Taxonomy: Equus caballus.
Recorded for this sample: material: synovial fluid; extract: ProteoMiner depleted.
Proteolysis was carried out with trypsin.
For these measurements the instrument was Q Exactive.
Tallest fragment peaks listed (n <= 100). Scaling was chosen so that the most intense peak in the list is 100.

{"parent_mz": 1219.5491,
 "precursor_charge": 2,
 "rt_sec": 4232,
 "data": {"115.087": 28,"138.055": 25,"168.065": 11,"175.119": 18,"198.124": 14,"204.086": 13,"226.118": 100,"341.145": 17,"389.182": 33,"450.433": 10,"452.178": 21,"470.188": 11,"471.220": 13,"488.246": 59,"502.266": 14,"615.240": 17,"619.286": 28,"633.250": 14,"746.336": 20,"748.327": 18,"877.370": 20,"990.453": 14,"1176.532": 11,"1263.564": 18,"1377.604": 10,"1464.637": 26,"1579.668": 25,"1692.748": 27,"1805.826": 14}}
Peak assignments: 226.118 internal PQ; 488.246 y(4); 389.182 internal PQY; 619.286 y(5); 1692.748 y(14); 1464.637 y(12); 1579.668 y(13); 452.178 b(4)-H2O; 877.370 y(7); 746.336 b(6); 175.119 y(1); 1263.564 y(10); 748.327 y(6); 341.145 internal DPQ; 615.240 b(5)-H2O; 1805.826 y(15); 502.266 internal PQYL; 633.250 b(5); 990.453 y(8); 198.124 internal PQ-CO; 471.220 y(4)-NH3; 1176.532 y(9); 470.188 b(4); 1377.604 y(11)
Likeliest peptide: EDPQYLLDSNSWIEEMPSER (0.99)
Molecular formula: C105H156N26O39S | Precursor mass error: +3.8 ppm | Matched intensity: 87% | Bonds covered: 14 of 19 | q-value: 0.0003 | Species: Equus caballus | Order taken from the database: E1-Q4, P17-E19